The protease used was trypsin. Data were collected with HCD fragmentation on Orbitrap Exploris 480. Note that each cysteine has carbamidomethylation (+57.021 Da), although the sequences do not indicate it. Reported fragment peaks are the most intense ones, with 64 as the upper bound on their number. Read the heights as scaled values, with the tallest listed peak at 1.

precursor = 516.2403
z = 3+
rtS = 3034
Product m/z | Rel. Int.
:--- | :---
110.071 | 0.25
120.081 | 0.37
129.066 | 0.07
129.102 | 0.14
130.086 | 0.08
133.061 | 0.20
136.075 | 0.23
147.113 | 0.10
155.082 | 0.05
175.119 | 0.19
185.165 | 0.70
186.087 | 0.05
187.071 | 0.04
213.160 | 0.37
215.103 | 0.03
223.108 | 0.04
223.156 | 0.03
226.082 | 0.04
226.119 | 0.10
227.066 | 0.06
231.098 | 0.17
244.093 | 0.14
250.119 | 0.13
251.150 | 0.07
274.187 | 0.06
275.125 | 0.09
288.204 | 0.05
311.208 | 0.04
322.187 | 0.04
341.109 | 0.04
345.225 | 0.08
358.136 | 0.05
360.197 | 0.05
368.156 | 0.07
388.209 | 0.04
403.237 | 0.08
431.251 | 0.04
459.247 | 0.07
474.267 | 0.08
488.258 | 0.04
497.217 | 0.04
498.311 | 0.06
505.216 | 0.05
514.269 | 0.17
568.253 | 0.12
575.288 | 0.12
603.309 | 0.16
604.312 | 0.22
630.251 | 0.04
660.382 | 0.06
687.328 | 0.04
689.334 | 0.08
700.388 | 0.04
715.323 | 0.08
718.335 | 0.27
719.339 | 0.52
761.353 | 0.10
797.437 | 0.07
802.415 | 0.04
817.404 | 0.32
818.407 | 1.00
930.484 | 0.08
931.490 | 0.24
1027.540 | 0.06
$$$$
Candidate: HLMDAFAGESQANR
Posterior probability: 0.95
Elemental formula: C64H99N21O22S | Calculated monoisotopic mass: 1545.6994 Da | Intensity explained: 17% | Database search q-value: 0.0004 | Observed mass: 1545.699 Da
Fragment ions:
- y1 +R, 175.119
- y3 +AN, 360.197
- y4 +Q, 488.258
- y5 +S, 575.288
- y7 +GE, 761.353
- b2 +HL, 251.150
- b4 +MD, 497.217
- b5 +A, 568.253
- b6 +F, 715.323
- a2, 223.156
- a6, 687.328
- imm. H, 110.071
- imm. F, 120.081